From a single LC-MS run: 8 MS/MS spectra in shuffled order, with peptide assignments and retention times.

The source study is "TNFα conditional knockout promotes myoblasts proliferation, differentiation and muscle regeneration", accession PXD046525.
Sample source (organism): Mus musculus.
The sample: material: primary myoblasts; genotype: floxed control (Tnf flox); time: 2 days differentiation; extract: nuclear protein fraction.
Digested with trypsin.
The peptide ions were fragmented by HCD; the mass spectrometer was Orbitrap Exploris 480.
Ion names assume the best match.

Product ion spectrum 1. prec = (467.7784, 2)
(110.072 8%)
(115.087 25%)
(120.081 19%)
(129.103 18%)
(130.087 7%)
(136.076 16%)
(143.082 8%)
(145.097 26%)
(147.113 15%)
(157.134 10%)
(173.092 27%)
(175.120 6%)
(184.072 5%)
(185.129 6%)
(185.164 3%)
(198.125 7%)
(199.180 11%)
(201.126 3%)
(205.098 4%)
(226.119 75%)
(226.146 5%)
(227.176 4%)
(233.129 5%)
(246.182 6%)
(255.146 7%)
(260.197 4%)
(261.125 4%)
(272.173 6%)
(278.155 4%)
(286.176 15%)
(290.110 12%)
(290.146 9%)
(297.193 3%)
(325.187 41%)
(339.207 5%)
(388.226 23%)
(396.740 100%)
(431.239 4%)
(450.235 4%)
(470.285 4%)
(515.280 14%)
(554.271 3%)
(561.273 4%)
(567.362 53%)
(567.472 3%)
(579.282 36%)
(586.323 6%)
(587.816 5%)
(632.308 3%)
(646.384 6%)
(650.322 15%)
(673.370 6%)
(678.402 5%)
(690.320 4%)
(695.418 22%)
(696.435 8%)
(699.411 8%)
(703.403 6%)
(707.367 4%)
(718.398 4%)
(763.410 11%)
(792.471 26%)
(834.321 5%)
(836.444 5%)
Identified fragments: y1 +R 175.12; y2 +P 272.17; y5 +VPV 567.36; y6 +Q 695.42; y7 +P 792.47; y7++ 396.74; b2 +AA 143.08; y2-NH3 255.15; y6-NH3 678.40; y7-NH3++ 388.23; b5-NH3 450.24; a2 115.09; int(PQV) 325.19
Proposed peptide: AAPQVPVPR - 0.99
RT (min): 28.2

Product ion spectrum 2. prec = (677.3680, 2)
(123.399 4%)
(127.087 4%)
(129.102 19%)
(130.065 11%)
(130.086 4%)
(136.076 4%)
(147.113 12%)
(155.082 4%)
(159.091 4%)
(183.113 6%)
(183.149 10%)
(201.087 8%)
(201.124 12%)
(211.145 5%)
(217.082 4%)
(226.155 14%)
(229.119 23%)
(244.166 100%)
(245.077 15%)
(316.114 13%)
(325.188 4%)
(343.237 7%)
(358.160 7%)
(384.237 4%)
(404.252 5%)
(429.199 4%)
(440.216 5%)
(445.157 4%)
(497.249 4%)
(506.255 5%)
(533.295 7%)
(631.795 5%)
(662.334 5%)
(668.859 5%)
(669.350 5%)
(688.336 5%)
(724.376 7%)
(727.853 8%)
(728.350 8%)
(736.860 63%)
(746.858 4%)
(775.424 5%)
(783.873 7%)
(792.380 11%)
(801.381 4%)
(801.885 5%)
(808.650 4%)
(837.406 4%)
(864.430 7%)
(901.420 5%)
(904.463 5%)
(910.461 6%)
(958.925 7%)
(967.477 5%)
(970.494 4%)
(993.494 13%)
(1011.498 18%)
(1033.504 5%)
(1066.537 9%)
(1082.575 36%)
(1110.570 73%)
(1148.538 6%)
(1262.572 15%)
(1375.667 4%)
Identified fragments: y1 +K 147.11; y2 +P 244.17; y3 +V 343.24; y8 970.49; b3 +NIR 384.24; b6 +PNE 724.38; b7 +W 910.46; b8 +T 1011.50; b8++ 506.26; b9 +V 1110.57; y1-H2O 129.10; y1-NH3 130.09; y2-H2O 226.16; b8-H2O 993.49; b8-H2O++ 497.25; a9 1082.58; precursor-NH3++ 668.86; imm. W 159.09
Proposed peptide: NIRPNEWTVPK - 0.99
Likely also present: IDEAEPLNDEELEEKEK, charge 3, m/z 677.32; its peaks: b2 229.12; b3 358.16; y3 404.25; b4 429.20; y4 533.30; y5 662.33; y6 775.42; y7 904.46; y8 1033.50; y9 1148.54; y10 1262.57; y11 1375.67
RT (min): 31.9

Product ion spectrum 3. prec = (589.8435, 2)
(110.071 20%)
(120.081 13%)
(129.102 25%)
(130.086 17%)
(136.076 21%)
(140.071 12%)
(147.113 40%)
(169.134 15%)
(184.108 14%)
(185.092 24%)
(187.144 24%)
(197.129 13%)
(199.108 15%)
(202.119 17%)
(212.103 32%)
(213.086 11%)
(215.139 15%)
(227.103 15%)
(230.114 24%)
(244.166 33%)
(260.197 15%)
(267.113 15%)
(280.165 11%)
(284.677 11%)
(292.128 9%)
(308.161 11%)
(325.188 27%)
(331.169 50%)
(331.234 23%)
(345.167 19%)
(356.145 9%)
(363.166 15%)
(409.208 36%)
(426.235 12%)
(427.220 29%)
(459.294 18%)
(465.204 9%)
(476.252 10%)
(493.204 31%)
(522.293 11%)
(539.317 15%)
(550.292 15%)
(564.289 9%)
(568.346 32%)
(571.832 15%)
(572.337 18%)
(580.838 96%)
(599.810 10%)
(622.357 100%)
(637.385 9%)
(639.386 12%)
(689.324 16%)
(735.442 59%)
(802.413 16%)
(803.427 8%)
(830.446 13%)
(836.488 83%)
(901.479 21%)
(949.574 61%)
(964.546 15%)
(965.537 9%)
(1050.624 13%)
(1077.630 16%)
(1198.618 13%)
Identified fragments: y1 +K 147.11; y2 +L 260.20; y3 +A 331.23; y4 +Q 459.29; y5 +Y 622.36; y6 +I 735.44; y7 +T 836.49; y8 +L 949.57; y9 +T 1050.62; b2 +QT 230.11; y1-H2O 129.10; y1-NH3 130.09; b2-H2O 212.10; b2-NH3 213.09; b3-H2O 325.19; b4-H2O 426.24; b4-NH3 427.22; b5-H2O 539.32; b7-H2O 830.45; b8-H2O 901.48; a2 202.12; precursor-H2O++ 580.84; int(TL-CO) 187.14; int(TL-H2O) 197.13; int(TL) 215.14; int(YQ) 292.13; int(YQA) 363.17; int(IYQA) 476.25; imm. Y 136.08
Proposed peptide: QTLTIYQALK - 0.99
RT (min): 53.9

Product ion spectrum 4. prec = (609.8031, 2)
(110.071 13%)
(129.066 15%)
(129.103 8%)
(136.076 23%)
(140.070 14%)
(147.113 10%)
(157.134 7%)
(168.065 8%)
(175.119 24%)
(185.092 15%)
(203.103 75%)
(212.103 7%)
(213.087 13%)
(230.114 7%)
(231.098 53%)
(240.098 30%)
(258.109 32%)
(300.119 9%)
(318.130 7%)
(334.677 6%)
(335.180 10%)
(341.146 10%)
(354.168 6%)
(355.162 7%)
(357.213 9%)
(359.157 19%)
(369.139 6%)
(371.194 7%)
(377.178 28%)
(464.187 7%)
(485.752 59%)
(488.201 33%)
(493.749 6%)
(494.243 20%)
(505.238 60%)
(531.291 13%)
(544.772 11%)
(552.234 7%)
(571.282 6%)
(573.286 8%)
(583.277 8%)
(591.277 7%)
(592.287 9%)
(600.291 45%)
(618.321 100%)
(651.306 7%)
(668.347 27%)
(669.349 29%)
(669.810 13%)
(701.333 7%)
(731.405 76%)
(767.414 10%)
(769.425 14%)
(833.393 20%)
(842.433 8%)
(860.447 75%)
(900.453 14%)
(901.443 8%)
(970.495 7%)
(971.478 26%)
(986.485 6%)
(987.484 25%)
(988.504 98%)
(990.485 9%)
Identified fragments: y1 +R 175.12; y3 +SD 377.18; y4 +Q 505.24; y5 +I 618.32; y6 +I 731.41; y7 +E 860.45; y8 +Q 988.50; b2 +TE 231.10; b3 +Q 359.16; b4 +E 488.20; b7 +IIQ 842.43; y8-H2O 970.50; y8-NH3 971.48; y8-H2O++ 485.75; b2-H2O 213.09; b3-H2O 341.15; b5-H2O 583.28; a2 203.10; int(EQ-CO) 230.11; int(EQ-H2O) 240.10; int(EQ) 258.11; int(QEI) 371.19
Proposed peptide: TEQEIIQSDR - 0.99
RT (min): 15.0

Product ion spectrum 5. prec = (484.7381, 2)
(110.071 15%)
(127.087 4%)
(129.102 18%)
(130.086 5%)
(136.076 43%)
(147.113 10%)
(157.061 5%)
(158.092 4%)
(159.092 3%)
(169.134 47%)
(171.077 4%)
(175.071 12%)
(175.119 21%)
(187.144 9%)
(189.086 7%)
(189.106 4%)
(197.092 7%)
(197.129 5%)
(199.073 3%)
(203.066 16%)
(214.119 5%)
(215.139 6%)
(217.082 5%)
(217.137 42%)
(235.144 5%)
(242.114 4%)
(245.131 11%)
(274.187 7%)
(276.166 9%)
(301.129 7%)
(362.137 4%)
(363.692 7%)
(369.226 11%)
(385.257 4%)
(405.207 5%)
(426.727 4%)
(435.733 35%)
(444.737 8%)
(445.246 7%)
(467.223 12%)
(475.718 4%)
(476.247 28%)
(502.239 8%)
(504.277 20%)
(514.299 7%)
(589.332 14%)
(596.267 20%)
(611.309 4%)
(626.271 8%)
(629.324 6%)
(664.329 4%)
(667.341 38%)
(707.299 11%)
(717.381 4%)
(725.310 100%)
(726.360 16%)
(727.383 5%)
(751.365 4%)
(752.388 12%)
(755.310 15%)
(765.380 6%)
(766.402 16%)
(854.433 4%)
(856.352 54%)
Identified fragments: y1 +R 175.12; y2 +T 276.17; y3 +E 405.21; y4 +A 476.25; y5 +L 589.33; y6 +Y 752.39; b2 +ES 217.08; y1-NH3 158.09; b2-H2O 199.07; b3-H2O 362.14; a2 189.09; imm. Y 136.08
Proposed peptide: ESYLAETR - 0.99
RT (min): 16.4

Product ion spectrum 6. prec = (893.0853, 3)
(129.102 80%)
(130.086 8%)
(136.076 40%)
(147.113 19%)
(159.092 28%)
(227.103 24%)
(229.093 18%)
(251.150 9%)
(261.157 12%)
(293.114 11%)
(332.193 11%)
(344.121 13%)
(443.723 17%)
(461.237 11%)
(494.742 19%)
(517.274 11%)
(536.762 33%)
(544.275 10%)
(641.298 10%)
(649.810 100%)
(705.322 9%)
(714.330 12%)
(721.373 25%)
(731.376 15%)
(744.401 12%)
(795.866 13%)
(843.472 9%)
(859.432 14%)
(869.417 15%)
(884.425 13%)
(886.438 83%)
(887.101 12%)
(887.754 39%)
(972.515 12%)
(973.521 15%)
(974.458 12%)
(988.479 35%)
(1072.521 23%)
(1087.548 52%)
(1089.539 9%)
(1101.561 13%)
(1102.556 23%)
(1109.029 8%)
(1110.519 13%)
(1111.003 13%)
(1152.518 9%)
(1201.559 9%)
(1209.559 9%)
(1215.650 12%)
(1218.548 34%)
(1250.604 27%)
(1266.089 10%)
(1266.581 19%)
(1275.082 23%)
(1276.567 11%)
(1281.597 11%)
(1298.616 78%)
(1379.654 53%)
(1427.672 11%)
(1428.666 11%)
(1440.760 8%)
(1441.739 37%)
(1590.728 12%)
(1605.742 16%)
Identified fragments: y1 +K 147.11; y2 +N 261.16; y3 +A 332.19; y4 +E 461.24; y8 886.44; y8++ 443.72; y9 +W 1072.52; y9++ 536.76; y10 +E 1201.56; y11 +P 1298.62; y11++ 649.81; y12 +E 1427.67; y12++ 714.33; y13 +Y 1590.73; y13++ 795.87; y18++ 1110.52; y20++ +SE 1218.55; y21++ +L 1275.08; b6 731.38; b7 +Q 859.43; b8 +E 988.48; b8++ 494.74; b9 +V 1087.55; b9++ 544.28; b10 +Y 1250.60; b11 +E 1379.65; b13 +PE 1605.74; b18++ 1109.03; b21++ +EAN 1266.09; y1-H2O 129.10; y1-NH3 130.09; y8-NH3 869.42; y11-NH3 1281.60; y11-NH3++ 641.30; y12-H2O++ 705.32; y21-NH3++ 1266.58; precursor-H2O+++ 887.10; int(EP) 227.10; int(YE) 293.11; imm. Y 136.08; imm. W 159.09; y12 iso1 1428.67
Proposed peptide: KLSEC[Carbamidomethyl]LQEVYEPEWPGRDEANK - 0.90
RT (min): 50.4

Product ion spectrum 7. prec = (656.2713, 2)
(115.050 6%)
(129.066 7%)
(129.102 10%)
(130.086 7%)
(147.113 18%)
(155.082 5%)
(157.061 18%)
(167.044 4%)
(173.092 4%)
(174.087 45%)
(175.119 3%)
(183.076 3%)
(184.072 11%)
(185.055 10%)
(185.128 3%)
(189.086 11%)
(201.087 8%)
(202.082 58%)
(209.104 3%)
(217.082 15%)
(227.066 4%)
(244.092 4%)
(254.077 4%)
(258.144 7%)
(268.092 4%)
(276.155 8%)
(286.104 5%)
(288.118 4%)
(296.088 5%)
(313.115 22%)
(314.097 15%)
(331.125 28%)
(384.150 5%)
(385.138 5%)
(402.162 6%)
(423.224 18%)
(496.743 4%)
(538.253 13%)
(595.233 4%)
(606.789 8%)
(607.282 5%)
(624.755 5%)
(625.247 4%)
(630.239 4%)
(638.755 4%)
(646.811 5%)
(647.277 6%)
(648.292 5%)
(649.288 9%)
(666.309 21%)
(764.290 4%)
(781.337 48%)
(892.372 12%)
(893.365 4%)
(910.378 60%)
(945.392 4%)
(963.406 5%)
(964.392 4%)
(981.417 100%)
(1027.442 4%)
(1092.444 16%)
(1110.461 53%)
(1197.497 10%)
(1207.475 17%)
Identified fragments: y1 +K 147.11; y2 +E 276.16; y3 +F 423.22; y4 +D 538.25; y5 +Q 666.31; y6 +D 781.34; y7 +E 910.38; y8 +A 981.42; y9 +E 1110.46; y10 +S 1197.50; b2 +NS 202.08; b3 +E 331.13; b4 +A 402.16; y1-H2O 129.10; y1-NH3 130.09; y2-H2O 258.14; y5-NH3 649.29; y7-H2O 892.37; y8-H2O 963.41; y8-NH3 964.39; y9-H2O 1092.44; b2-H2O 184.07; b2-NH3 185.06; b3-H2O 313.12; b3-NH3 314.10; b4-H2O 384.15; b4-NH3 385.14; a2 174.09; int(EA-CO) 173.09; int(EA-H2O) 183.08; int(SE-CO) 189.09; int(EA) 201.09; int(SE) 217.08; int(DQ) 244.09; int(SEA) 288.12
Proposed peptide: NSEAEDQDFEK - 0.99
RT (min): 11.6

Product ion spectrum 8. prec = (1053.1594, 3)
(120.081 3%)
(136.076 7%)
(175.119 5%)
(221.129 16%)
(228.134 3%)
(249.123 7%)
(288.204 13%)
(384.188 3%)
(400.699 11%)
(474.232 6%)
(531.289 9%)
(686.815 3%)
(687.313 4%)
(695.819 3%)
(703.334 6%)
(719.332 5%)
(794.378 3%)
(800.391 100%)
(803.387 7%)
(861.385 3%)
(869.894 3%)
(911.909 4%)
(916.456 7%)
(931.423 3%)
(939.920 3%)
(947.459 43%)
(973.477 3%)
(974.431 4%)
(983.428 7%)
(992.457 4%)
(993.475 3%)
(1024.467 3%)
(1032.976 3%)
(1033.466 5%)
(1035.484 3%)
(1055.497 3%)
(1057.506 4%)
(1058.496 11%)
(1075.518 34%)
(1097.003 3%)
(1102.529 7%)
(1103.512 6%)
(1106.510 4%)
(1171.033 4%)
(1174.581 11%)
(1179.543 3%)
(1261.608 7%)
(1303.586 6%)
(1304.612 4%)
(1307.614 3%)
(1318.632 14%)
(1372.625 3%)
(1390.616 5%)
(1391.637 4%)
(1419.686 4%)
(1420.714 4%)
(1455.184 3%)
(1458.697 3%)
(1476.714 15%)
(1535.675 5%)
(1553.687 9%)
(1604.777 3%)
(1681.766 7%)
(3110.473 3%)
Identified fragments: y1 +R 175.12; y2 +L 288.20; y4 +QD 531.29; y6 +GD 703.33; y7 +P 800.39; y7++ 400.70; y8 +F 947.46; y8++ 474.23; y9 +Q 1075.52; y10 +V 1174.58; y11 +S 1261.61; y12 +G 1318.63; y13 +T 1419.69; y14 +G 1476.71; y15 +Q 1604.78; y28++ 1455.18; b2 +TF 249.12; b9 916.46; b10 +G 973.48; b11 +E 1102.53; b13 +SN 1303.59; b14 +S 1390.62; b14++ 695.82; b15 +Y 1553.69; b16 +Q 1681.77; b17++ +G 869.89; b20++ +TGS 992.46; b23++ +VQF 1179.54; y9-H2O 1057.51; y9-NH3 1058.50; y14-H2O 1458.70; y15-NH3++ 794.38; b14-H2O 1372.63; b14-H2O++ 686.82; b14-NH3++ 687.31; b15-H2O 1535.68; b17-NH3++ 861.39; b18-NH3++ 911.91; b19-H2O++ 939.92; b20-H2O++ 983.43; b21-H2O++ 1032.98; b21-NH3++ 1033.47; b22-H2O++ 1097.00; b23-NH3++ 1171.03; a2 221.13; int(VQ) 228.13; imm. F 120.08; imm. Y 136.08
Proposed peptide: TFSGSVSHLGESNSYQGTGSVQFPGDQDLR - 0.99
RT (min): 55.2